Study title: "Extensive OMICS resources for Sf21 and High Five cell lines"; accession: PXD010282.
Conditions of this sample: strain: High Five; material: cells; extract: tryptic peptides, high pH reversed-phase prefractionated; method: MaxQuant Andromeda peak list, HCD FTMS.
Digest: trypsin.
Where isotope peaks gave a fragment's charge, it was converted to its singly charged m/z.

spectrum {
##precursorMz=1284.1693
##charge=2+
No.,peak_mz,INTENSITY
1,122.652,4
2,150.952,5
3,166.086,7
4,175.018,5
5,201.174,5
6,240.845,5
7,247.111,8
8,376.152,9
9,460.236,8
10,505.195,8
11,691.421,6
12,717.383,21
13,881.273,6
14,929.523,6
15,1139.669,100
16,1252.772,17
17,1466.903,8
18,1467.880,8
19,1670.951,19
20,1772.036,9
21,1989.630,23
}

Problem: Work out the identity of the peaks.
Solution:
- 460.236: y4
- 717.383: y7 +GSL
- 929.523: y9 +LV
- 1139.669: y11 +PI
- 1252.772: y12 +I
- 1466.903: y14 +TI
- 1670.951: y16 +GF
- 1772.036: y17 +T
- 247.111: b2 +VM[Oxidation]
- 376.152: b3 +E
- 505.195: b4 +E

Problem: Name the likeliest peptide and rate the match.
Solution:
1) VM[Oxidation]EEYQTGFTIIPILVGSLSPEK [almost certain]